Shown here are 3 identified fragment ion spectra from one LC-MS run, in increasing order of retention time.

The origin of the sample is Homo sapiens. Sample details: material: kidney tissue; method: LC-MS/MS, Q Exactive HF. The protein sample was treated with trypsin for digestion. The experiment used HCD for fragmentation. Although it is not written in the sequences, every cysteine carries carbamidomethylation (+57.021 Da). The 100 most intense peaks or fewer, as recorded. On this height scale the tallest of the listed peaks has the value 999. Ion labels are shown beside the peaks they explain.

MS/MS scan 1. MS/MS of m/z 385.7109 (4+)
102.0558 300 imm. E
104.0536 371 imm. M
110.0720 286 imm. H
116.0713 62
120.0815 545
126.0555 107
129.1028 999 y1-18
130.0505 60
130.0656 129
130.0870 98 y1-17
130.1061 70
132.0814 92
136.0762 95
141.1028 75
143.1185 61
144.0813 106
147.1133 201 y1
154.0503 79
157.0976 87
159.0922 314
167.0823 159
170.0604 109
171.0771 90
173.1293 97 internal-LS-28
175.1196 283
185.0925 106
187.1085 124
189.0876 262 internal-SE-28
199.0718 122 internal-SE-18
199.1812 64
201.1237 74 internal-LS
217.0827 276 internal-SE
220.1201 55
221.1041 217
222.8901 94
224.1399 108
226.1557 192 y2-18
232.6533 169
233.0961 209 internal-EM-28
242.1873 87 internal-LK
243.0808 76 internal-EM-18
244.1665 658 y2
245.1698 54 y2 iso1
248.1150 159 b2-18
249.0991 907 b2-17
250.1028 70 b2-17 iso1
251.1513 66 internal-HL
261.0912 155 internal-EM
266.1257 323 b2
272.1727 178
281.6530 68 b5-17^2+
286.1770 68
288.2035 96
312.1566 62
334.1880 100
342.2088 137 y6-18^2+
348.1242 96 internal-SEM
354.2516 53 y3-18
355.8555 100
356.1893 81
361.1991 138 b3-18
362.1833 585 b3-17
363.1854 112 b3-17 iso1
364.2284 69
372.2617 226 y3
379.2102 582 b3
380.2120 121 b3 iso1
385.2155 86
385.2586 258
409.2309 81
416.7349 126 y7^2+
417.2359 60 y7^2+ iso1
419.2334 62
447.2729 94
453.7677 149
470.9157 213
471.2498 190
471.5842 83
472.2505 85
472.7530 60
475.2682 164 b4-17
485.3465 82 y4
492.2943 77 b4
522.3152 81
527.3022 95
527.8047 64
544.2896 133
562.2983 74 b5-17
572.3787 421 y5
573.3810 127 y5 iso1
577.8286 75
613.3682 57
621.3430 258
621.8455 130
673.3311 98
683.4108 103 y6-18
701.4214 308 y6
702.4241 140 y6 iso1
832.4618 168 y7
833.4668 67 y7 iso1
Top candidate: QHLLSEMESLKPK
Certainty: confident, 99%
Alternative assignments: none close
PTMs: none | Protein match: Nesprin-1 (SYNE1, Q8NF91) | Location: 5673-5685 | Protein's organism: Homo sapiens | Observed mass: 1538.814 Da | Stretches of unproven order: Q1-H2, S5-E6

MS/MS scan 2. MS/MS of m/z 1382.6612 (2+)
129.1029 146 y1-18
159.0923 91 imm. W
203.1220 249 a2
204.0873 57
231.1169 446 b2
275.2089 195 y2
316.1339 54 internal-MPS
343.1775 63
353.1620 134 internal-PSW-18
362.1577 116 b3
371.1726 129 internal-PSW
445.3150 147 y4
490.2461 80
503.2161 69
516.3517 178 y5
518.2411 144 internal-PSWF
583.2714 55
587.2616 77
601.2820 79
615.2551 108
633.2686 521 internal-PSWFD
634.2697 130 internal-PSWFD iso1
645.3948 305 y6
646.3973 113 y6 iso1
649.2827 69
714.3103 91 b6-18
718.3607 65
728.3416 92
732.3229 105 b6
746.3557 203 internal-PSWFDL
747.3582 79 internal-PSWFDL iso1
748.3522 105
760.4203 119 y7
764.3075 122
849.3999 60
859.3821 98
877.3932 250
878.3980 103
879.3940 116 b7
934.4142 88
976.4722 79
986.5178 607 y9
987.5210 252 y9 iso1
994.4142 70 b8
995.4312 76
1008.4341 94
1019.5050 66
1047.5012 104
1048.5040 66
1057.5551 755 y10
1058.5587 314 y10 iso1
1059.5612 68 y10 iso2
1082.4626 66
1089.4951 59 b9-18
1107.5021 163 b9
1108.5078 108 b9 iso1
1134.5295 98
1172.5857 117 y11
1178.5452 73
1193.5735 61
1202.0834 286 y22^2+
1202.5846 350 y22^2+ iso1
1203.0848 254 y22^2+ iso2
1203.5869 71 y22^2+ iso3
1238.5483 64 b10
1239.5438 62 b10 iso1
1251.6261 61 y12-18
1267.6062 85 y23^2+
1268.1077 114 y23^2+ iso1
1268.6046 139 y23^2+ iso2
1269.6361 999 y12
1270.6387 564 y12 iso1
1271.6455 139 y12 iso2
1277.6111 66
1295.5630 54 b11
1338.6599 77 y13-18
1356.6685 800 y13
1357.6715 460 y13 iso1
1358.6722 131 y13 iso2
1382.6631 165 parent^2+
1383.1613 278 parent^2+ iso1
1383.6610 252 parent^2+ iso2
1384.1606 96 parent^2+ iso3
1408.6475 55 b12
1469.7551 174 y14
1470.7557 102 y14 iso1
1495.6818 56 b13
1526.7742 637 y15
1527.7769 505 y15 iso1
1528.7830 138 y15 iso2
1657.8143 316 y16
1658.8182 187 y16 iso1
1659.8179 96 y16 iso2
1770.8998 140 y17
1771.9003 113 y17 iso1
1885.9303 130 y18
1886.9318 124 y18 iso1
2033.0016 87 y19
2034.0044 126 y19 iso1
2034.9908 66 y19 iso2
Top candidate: MVMPSWFDLMGLSPDAPEDEAGIKK
Certainty: confident, 99%
Alternative assignments: none close
PTMs: none | Protein match: Acyl-protein thioesterase 2 (LYPLA2, O95372) | Location: 70-94 | Protein's organism: Homo sapiens | Observed mass: 2763.308 Da | Stretches of unproven order: M1-V2, P4-W6, P17-E18, G22-I23

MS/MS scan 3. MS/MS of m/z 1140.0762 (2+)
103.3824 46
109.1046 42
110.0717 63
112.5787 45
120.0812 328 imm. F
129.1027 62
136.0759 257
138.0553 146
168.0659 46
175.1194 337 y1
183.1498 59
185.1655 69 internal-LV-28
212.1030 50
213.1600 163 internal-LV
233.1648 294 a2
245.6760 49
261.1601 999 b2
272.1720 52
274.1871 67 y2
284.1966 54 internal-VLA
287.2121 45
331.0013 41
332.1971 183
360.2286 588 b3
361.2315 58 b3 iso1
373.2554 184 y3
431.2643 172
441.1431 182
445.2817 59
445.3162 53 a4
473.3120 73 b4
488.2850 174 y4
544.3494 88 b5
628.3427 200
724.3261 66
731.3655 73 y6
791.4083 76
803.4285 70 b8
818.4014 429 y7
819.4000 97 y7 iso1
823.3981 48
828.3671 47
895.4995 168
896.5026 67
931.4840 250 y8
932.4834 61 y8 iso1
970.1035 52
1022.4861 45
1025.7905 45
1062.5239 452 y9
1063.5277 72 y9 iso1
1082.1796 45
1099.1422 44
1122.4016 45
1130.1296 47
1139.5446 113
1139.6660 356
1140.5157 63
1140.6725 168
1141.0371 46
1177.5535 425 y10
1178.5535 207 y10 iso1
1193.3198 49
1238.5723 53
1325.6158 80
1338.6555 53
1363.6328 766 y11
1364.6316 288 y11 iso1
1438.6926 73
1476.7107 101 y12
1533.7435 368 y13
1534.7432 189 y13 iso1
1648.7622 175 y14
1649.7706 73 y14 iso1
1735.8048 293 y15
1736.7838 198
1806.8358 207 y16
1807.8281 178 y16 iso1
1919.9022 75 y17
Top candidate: FLVLASDGLWDMLSNEDVVR
Certainty: confident, 99%
Alternative assignments: none close
PTMs: none | Protein match: [Pyruvate dehydrogenase [acetyl-transferring]]-phosphatase 2, mitochondrial (PDP2, Q9P2J9) | Location: 406-425 | Protein's organism: Homo sapiens | Observed mass: 2278.138 Da | Stretches of unproven order: F1-L2, N15-E16